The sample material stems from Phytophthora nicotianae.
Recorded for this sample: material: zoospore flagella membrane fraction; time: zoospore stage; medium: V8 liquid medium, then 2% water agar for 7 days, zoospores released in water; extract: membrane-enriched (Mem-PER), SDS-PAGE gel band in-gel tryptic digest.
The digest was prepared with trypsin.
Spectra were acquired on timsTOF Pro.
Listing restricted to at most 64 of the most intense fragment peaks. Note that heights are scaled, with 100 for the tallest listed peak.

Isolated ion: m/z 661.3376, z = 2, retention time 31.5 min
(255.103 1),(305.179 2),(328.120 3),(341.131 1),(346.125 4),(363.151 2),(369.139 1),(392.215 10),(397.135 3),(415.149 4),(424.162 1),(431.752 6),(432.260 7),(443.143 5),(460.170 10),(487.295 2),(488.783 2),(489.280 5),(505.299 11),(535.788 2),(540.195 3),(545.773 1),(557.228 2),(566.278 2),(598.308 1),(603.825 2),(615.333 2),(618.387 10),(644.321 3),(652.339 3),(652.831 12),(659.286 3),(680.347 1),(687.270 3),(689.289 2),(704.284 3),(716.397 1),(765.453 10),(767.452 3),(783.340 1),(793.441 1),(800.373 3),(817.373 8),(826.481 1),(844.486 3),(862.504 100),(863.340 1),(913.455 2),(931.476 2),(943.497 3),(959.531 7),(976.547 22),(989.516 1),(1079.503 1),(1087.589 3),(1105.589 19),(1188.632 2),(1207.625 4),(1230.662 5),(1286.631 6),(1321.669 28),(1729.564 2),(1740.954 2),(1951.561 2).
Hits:
* N(deam)TENPFLLSGTK - 95%
Mods: deamidation on N1
Formula: C58H92N14O21
Calculated monoisotopic mass: 1320.6561 Da
Mass error: +3.4 ppm
Intensity explained: 77%
Bond coverage: 9 of 11
Stretches of unproven order: G10-K12
Explained peaks:
| m/z | ion |
|---|---|
| 305.179 | y3 |
| 328.120 | b3-H2O |
| 346.125 | b3 |
| 392.215 | y4 |
| 431.752 | y8++ |
| 443.143 | b4-NH3 |
| 460.170 | b4 |
| 487.295 | y5-H2O |
| 488.783 | y9++ |
| 505.299 | y5 |
| 540.195 | b5-NH3 |
| 557.228 | b5 |
| 603.825 | y11++ |
| 618.387 | y6 |
| 652.339 | parent-H2O++ |
| 652.831 | parent-NH3++ |
| 687.270 | b6-NH3 |
| 704.284 | b6 |
| 765.453 | y7 |
| 817.373 | b7 |
| 844.486 | y8-H2O |
| 862.504 | y8 |
| 959.531 | y9-NH3 |
| 976.547 | y9 |
| 1087.589 | y10-H2O |
| 1105.589 | y10 |
| 1188.632 | y11-H2O |
| 1321.669 | parent |